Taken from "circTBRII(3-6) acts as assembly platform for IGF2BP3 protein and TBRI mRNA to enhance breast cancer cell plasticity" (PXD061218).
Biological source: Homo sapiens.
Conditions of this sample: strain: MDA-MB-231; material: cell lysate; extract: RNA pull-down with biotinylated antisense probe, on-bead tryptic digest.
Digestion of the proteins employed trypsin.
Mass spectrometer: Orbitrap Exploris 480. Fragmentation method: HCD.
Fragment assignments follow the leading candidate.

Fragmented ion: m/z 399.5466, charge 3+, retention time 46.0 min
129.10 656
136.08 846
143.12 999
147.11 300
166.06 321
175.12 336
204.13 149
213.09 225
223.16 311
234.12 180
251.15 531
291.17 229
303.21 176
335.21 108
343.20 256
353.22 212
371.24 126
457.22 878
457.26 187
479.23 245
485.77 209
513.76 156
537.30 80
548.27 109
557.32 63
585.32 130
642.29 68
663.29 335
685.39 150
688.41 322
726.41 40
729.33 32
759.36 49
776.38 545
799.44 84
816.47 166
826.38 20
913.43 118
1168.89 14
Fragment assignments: y1 +K at 147.11, y2 +G at 204.13, y3 +S at 291.17, y5 +EQ at 548.27, y6 +D at 663.29, y7 +I at 776.38, y8 +H at 913.43, y8++ at 457.22, y9++ +I at 513.76, y1-H2O at 129.10, y7-NH3 at 759.36, a2 at 143.12
First choice: AVIHIDEQSGK
ID confidence: high
Molecular formula: C51H85N15O18; Calculated monoisotopic mass: 1195.6197 Da; Bonds covered: 8 of 10; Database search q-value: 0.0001; Protein match: DNA-directed RNA polymerase III subunit RPC1 (POLR3A, O14802); Position in protein: 1210-1220; Organism: Homo sapiens; Order not fixed by the main ion series: A1-V2, E7-Q8